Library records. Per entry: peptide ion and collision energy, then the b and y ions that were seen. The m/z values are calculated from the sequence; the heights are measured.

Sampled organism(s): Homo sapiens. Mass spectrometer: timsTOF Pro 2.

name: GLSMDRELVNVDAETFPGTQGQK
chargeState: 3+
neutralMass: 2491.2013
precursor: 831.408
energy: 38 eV
mz: [715.37, 1278.60, 431.72, 963.49, 358.19, 546.77, 460.25, 501.26, 558.28, 700.85, 689.34, 815.89, 665.33, 1001.51, 862.44, 1214.62, 607.81, 561.30, 482.25, 1092.53, 789.36, 618.32, 902.44, 746.36, 1115.55, 1163.57, 389.19, 1329.65, 1400.68, 1377.66, 1161.56, 332.19]
abundance: [100, 49, 48, 42, 40, 39, 33, 32, 32, 32, 31, 29, 28, 28, 26, 25, 23, 22, 21, 20, 19, 18, 18, 17, 15, 14, 13, 10, 8, 7, 4, 3]
ion: ["y7", "y12", "y8 2+", "y9", "y7 2+", "y10 2+", "y4", "b9 2+", "b10 2+", "b13 2+", "y13 2+", "b15 2+", "b12 2+", "b9", "y8", "b11", "b11 2+", "y5", "y9 2+", "y10", "b7", "y6", "b8", "y14 2+", "b10", "y11", "b4", "b12", "b13", "y13", "y21 2+", "y3"]

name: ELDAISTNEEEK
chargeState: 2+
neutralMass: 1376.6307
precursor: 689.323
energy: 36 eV
mz: [429.20, 836.36, 542.28, 358.16, 648.28, 629.31, 534.24, 1020.48, 405.20, 1135.51, 749.33, 949.45, 276.16]
abundance: [100, 88, 75, 73, 71, 67, 54, 49, 48, 48, 37, 33, 28]
ion: ["b4", "y7", "b5", "b3", "y5", "b6", "y4", "y9", "y3", "y10", "y6", "y8", "y2"]

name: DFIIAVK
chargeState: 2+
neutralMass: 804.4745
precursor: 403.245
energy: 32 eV
mz: [430.30, 263.10, 317.22, 543.39, 376.19]
abundance: [100, 56, 52, 30, 28]
ion: ["y4", "b2", "y3", "y5", "b3"]